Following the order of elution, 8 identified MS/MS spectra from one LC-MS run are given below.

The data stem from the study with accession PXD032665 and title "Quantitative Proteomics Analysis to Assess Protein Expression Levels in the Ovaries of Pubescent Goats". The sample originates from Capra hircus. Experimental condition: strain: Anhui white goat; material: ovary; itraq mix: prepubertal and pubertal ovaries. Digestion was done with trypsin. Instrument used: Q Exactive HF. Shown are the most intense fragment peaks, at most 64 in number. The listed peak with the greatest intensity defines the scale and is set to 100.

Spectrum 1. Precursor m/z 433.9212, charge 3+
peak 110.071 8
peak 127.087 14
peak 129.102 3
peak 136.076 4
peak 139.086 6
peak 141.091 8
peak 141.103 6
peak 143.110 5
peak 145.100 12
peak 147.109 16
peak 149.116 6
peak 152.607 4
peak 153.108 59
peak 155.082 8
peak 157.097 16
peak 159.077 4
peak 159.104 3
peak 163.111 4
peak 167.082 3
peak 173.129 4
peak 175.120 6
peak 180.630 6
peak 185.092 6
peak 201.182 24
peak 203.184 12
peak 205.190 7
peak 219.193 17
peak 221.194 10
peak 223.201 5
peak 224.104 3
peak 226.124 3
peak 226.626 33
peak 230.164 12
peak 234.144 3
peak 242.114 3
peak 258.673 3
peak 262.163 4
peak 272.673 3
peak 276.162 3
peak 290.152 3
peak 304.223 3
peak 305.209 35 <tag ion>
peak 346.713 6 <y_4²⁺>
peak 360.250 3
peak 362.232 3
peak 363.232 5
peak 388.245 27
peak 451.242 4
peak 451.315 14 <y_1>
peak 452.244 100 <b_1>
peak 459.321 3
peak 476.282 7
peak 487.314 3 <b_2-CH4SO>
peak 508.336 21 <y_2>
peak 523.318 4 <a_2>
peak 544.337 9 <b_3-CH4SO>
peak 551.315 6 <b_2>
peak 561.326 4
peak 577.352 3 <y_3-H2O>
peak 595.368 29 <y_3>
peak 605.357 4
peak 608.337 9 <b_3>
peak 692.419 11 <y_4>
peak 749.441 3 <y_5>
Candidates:
1) [+304.2054]-M[+15.9949]VGPSGK[+304.2054] [99%]
From protein: Protein-L-isoaspartate O-methyltransferase (PCMT1, A0A452G457)

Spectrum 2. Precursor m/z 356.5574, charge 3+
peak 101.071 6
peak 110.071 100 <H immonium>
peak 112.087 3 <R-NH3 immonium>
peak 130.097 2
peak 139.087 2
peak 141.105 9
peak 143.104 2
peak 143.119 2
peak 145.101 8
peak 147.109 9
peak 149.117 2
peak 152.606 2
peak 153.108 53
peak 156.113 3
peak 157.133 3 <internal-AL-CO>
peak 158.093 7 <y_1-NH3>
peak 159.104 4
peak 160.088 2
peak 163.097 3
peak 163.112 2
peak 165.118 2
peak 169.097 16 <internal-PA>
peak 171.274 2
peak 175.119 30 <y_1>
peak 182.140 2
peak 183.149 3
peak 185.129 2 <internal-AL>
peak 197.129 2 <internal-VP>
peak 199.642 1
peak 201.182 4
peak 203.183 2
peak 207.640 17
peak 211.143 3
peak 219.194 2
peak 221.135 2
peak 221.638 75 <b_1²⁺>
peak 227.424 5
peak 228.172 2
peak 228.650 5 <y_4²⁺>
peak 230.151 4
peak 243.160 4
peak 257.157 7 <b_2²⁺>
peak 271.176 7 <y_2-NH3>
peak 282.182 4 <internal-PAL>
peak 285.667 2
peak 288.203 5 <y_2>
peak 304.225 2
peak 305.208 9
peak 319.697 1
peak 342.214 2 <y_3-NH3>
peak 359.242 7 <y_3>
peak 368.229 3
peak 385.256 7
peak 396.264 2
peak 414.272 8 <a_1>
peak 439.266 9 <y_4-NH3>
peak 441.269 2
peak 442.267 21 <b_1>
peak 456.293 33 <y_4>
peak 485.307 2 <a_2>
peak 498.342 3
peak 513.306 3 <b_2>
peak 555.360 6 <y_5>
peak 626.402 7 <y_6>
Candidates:
1) [+304.2054]-HAVPALR [98%]

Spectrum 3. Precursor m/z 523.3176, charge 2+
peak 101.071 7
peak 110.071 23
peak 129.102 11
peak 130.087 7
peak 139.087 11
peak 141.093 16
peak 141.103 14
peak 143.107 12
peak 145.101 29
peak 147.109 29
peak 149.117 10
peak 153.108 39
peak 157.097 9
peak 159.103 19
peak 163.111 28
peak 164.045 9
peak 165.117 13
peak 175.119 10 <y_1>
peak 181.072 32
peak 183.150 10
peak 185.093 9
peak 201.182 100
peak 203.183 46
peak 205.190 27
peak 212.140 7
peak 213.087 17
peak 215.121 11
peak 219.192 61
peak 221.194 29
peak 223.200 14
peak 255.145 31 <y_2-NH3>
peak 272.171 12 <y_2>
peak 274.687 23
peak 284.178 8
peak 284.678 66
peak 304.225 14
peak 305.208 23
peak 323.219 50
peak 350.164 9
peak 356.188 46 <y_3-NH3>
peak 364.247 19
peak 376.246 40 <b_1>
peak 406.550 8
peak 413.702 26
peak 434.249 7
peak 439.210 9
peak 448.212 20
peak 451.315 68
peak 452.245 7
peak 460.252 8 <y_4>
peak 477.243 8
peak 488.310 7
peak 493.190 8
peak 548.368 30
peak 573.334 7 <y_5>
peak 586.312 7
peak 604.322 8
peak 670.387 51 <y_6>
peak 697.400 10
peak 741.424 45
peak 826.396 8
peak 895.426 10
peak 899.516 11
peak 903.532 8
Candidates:
1) [+304.2054]-APLSTPR [95%]

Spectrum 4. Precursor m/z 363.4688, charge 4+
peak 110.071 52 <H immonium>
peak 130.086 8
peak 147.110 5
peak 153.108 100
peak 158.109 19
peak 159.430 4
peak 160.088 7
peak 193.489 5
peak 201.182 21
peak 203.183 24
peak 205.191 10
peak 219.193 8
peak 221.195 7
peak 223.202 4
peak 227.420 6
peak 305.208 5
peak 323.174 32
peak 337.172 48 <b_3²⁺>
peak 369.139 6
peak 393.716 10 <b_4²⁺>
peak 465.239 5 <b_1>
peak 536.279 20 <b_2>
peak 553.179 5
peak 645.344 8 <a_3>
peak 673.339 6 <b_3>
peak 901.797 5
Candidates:
1) [+304.2054]-C[+57.0215]AHILTK[+304.2054] [85%]

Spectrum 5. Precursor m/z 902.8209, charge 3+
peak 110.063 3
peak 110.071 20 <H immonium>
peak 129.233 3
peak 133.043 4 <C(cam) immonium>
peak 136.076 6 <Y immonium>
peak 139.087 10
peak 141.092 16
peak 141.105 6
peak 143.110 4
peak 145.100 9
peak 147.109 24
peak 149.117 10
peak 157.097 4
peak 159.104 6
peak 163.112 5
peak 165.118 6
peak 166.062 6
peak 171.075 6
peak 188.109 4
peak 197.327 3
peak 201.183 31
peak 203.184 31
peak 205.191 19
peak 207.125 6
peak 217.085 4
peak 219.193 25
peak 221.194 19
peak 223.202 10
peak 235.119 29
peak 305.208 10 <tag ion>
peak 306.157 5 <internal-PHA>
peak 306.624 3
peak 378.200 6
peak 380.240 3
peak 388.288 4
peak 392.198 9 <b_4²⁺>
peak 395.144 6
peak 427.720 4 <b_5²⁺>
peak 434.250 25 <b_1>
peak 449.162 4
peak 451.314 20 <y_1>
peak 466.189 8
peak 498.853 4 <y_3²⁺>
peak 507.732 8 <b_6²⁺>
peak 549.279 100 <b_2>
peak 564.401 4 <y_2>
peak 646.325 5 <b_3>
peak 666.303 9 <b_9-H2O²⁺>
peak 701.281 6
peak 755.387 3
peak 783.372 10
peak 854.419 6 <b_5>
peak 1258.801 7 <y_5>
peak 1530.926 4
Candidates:
1) [+304.2054]-EDPHAC[+57.0215]YATVFDK[+304.2054]LK[+304.2054] [99%]

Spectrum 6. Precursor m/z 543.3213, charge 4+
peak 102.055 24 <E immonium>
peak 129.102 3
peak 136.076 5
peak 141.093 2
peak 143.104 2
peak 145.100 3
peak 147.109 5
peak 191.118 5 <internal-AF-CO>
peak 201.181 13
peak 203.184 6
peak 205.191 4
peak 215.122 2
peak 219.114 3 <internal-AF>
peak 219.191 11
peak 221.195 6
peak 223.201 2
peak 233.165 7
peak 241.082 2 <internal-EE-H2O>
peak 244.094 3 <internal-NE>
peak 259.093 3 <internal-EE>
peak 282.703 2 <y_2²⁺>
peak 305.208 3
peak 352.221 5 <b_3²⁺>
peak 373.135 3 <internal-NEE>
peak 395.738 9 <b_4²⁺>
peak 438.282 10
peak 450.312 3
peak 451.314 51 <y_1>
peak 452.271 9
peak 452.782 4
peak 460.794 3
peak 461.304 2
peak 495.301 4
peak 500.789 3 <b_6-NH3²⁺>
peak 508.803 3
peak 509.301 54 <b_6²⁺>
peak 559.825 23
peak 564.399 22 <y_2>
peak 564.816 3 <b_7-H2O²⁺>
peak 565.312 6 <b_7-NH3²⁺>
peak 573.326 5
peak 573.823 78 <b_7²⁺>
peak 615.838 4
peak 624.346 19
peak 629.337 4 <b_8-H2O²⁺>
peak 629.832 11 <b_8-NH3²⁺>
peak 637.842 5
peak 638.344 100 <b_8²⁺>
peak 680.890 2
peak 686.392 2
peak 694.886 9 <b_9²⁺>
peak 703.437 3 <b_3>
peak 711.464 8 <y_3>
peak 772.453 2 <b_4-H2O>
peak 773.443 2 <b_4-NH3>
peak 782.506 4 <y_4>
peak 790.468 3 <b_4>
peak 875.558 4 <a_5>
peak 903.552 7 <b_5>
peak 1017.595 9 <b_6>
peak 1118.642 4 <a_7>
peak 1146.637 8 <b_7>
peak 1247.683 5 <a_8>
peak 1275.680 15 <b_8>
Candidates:
1) [+304.2054]-RIESLNEEIAFLK[+304.2054] [99%]

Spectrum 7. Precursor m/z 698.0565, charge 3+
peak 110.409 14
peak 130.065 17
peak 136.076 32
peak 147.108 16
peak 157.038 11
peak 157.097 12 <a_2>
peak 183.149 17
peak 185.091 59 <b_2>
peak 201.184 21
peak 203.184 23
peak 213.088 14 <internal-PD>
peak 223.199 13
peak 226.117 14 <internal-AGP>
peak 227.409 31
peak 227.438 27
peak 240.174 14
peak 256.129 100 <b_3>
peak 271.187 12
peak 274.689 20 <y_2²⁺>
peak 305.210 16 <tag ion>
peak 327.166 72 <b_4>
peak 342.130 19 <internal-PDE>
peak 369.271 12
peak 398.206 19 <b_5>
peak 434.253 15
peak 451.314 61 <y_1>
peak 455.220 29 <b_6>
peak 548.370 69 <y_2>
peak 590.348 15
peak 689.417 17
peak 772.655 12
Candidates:
1) [+42.0106]-AAAAAGPGAPLSPDELLPK[+304.2054] [90%]
From protein: Mitochondrial import receptor subunit TOM22 homolog (TOMM22, A0A452G6X3)

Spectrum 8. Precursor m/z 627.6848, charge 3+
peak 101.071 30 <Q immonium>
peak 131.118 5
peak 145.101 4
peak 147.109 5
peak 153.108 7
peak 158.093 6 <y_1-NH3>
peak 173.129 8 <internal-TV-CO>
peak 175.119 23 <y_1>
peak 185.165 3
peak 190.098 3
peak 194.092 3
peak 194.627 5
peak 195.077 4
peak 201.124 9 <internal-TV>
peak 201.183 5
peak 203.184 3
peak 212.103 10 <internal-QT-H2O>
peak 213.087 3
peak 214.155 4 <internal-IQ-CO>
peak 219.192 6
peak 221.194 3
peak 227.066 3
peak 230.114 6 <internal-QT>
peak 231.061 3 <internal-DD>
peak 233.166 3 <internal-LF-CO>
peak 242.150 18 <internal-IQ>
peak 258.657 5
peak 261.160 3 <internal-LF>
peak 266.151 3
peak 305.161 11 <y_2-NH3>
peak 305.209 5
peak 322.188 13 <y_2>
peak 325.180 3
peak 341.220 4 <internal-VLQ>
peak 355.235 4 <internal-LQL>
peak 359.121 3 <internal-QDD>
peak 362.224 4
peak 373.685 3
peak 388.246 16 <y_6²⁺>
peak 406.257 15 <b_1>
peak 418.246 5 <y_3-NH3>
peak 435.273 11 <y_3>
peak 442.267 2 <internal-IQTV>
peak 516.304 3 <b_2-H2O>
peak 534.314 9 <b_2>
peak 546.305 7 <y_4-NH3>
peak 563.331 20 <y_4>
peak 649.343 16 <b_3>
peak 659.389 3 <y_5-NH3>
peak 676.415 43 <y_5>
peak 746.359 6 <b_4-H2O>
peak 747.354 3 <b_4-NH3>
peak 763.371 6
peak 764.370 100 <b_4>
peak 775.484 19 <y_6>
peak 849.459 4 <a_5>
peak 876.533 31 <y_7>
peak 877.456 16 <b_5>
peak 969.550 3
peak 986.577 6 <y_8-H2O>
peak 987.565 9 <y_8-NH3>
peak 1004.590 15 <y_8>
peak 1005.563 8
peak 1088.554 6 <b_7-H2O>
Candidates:
1) [+304.2054]-TQDDIQTVLQLFR [99%]